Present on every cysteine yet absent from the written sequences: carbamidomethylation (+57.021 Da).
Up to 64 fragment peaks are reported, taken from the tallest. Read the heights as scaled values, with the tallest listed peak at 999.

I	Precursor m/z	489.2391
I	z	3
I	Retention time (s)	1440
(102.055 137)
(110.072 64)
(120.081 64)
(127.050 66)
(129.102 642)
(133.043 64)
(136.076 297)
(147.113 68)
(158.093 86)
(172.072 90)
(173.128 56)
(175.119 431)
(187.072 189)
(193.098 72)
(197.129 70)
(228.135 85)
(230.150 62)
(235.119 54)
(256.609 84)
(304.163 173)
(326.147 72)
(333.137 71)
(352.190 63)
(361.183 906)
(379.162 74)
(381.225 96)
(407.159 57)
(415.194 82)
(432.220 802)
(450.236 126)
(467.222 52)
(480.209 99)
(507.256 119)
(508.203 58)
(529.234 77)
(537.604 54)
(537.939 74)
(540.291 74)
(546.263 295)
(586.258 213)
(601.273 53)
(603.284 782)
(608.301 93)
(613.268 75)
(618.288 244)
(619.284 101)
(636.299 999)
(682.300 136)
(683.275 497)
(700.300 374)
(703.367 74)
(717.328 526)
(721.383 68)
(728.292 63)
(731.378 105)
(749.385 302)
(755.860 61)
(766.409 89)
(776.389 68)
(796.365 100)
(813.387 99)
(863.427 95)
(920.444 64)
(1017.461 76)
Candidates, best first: {"KTGYGELNGNAGER": "99%"}
Modifications: none | Matched intensity: 71% | Bonds covered: 11 of 13 | Protein's organism: Homo sapiens | Residues the ladder does not order: K1-T2, G3-Y4
Peak annotations: {"102.055": "imm. E", "136.076": "imm. Y", "158.093": "y1-NH3", "172.072": "int(NG)", "175.119": "y1", "187.072": "int(GE)", "228.135": "int(LN)", "230.150": "b2", "304.163": "y2", "361.183": "y3", "379.162": "int(TGYG)", "407.159": "int(GYGE)", "415.194": "y4-NH3", "432.220": "y4", "450.236": "b4", "507.256": "b5", "529.234": "y5-NH3", "546.263": "y5", "586.258": "y6-NH3", "603.284": "y6", "608.301": "a6", "618.288": "b6-H2O", "636.299": "b6", "700.300": "y7-NH3", "717.328": "y7", "721.383": "a7", "731.378": "b7-H2O", "749.385": "b7", "813.387": "y8-NH3", "863.427": "b8", "920.444": "b9", "1017.461": "b10-NH3"}

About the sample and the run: The sample was obtained from Homo sapiens. Experimental condition: strain: U2OS; extract: His10-SUMO-2 conjugate purification (denaturing). Protein digestion was performed with trypsin. Precursors were fragmented using HCD.